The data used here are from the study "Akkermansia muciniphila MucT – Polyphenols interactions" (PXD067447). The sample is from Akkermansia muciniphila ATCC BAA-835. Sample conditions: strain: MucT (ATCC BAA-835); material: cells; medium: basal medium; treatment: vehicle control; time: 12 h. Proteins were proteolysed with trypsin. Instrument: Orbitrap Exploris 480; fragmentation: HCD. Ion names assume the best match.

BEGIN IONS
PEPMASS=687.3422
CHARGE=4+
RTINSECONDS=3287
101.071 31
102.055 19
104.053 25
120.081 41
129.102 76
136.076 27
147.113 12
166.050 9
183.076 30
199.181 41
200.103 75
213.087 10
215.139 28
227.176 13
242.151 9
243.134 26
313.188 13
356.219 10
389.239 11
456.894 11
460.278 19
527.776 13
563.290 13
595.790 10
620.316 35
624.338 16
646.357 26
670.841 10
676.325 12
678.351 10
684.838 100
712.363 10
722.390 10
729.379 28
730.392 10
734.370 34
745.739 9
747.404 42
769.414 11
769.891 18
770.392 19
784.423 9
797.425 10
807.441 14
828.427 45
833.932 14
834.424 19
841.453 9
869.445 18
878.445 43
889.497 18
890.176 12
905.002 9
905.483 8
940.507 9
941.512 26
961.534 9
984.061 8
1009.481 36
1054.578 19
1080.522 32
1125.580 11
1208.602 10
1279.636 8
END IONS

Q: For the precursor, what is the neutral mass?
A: The calculation (m/z − 1.00728) × 4 returns 2745.340 Da.

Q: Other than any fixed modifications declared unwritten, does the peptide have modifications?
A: Nope.

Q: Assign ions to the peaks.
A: y1 at 147.113, y3 at 389.239, y4 at 460.278, y5 at 646.357, y6 at 747.404, y7 at 878.445, y8 at 1009.481, y9 at 1080.522, b6 at 729.379, b9^2 at 527.776, b10 at 1125.580, b10^2 at 563.290, b11^2 at 620.316, b12^2 at 684.838, b12^3 at 456.894, b13^2 at 734.370, b14^2 at 769.891, b16^2 at 869.445, y1-18 at 129.102, y10-18^2 at 595.790, b12-17^2 at 676.325, internal AQ at 200.103, internal DP at 213.087, internal LE-28 at 215.139, internal LE at 243.134, Q immonium at 101.071, E immonium at 102.055, M immonium at 104.053, b14^2 iso1 at 770.392

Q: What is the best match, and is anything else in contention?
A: KDEKLDPDIANEVAQAMMTWALEK
Posterior probability: 99%

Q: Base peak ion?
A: That peak, m/z 684.838, is b12^2: the first 12 residues (KDEKLDPDIANE), charge 2+.

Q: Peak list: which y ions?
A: y1, y3, y4, y5, y6, y7, y8 and y9.

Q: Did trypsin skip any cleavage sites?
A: Missed cleavage count: 2; located after K1 and K4.

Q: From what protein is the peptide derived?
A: Glutamine synthetase catalytic region (Amuc_1258, B2URJ8), residues 48 to 71.